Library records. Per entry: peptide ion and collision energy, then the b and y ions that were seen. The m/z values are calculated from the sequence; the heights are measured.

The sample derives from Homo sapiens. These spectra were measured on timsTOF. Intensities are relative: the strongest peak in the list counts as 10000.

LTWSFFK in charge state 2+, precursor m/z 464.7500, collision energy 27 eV
1) 215.14/3481 [b2]
2) 294.18/5332 [y2]
3) 441.25/3296 [y3]
4) 528.28/4333 [y4]
5) 714.36/10000 [y5]
6) 782.39/1555 [b6]
7) 815.41/2593 [y6]

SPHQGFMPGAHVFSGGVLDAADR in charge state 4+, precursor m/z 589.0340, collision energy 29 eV
1) 322.15/3530 [b3]
2) 361.18/8320 [y3]
3) 432.22/3110 [y4]
4) 547.25/10000 [y5]
5) 660.33/8403 [y6]
6) 740.84/8237 [b14(2+)]
7) 759.40/3445 [y7]
8) 797.86/10000 [b16(2+)]
9) 847.40/2773 [b17(2+)]

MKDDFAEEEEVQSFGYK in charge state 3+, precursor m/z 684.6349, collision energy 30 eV
1) 260.14/6709 [b2]
2) 419.18/7720 [b7(2+)]
3) 479.24/8052 [y8(2+)]
4) 483.70/6646 [b8(2+)]
5) 490.20/3623 [b4]
6) 514.27/2483 [y4]
7) 548.22/3826 [b9(2+)]
8) 601.30/2820 [y5]
9) 608.28/6040 [y10(2+)]
10) 612.74/8120 [b10(2+)]
11) 637.27/3691 [b5]
12) 662.27/4497 [b11(2+)]
13) 672.80/8257 [y11(2+)]
14) 708.30/6577 [b6]
15) 708.32/1410 [y12(2+)]
16) 729.36/7114 [y6]
17) 828.43/4094 [y7]
18) 837.34/2617 [b7]
19) 839.37/4966 [y14(2+)]
20) 957.47/7783 [y8]
21) 966.39/1812 [b8]
22) 1086.51/4631 [y9]
23) 1095.43/2349 [b9]
24) 1215.55/10000 [y10]
25) 1224.47/2483 [b10]

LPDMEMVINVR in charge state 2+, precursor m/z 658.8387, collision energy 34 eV
1) 326.17/966 [b3]
2) 388.23/2332 [y3]
3) 457.21/2773 [b4]
4) 501.31/4937 [y4]
5) 586.25/735 [b5]
6) 600.38/4348 [y5]
7) 717.29/2059 [b6]
8) 731.42/10000 [y6]
9) 816.36/2101 [b7]
10) 860.47/1302 [y7]
11) 929.45/630 [b8]
12) 991.51/1302 [y8]
13) 1043.49/945 [b9]
14) 1106.53/2878 [y9]
15) 1203.59/2710 [y10]

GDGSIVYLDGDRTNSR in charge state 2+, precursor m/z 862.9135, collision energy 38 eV
1) 748.37/10000 [y6]
2) 805.39/9468 [y7]
3) 920.42/6665 [y8]
4) 920.44/6265 [b9]
5) 977.46/7598 [b10]

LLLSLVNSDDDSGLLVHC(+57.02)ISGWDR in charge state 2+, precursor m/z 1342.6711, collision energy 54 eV
1) 533.25/5522 [y4]
2) 540.38/10000 [b5]
3) 620.28/4570 [y5]
4) 840.52/6191 [b8]
5) 1030.45/3523 [y8]
6) 1614.77/3618 [y14]

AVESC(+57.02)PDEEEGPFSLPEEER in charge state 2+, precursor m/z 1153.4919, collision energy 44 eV
1) 433.20/6719 [y3]
2) 547.22/6328 [b5]
3) 659.30/10000 [y5]
4) 759.30/6562 [b7]
5) 1017.38/4141 [b9]
6) 1146.43/2578 [b10]
7) 1160.56/3047 [y10]
8) 1203.45/2969 [b11]
9) 1447.57/4531 [b13]

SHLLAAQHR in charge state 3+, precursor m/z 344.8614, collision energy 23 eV
1) 225.10/4321 [b2]
2) 312.18/6455 [y2]
3) 338.18/5972 [b3]
4) 361.20/7329 [b7(2+)]
5) 440.24/3542 [y3]
6) 451.27/5874 [b4]
7) 511.27/10000 [y4]
8) 522.30/6602 [b5]
9) 582.31/5483 [y5]
10) 593.34/4465 [b6]
11) 695.39/3203 [y6]
12) 721.40/2427 [b7]
13) 808.48/3738 [y7]

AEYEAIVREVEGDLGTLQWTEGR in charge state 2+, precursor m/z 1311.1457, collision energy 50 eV
1) 648.31/8335 [y5]
2) 1047.52/5479 [y9]
3) 1061.53/5835 [b9]
4) 1160.59/6548 [b10]
5) 1461.69/9165 [b13]
6) 1574.77/10000 [b14]

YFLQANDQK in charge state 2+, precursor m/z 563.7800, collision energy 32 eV
1) 275.17/7295 [y2]
2) 311.14/5366 [b2]
3) 390.20/2294 [y3]
4) 424.22/5273 [b3]
5) 504.24/3257 [y4]
6) 552.28/3350 [b4]
7) 575.28/7705 [y5]
8) 623.32/5552 [b5]
9) 703.34/8945 [y6]
10) 816.42/10000 [y7]
11) 852.39/1881 [b7]
12) 963.49/3074 [y8]
13) 980.45/1560 [b8]

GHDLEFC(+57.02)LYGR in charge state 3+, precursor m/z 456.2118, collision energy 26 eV
1) 310.11/3274 [b3]
2) 350.16/10000 [b6(2+)]
3) 395.20/8364 [y3]
4) 408.20/2303 [y6(2+)]
5) 423.20/6729 [b4]
6) 508.29/5093 [y4]
7) 552.24/6304 [b5]
8) 668.32/3516 [y5]
9) 699.31/6182 [b6]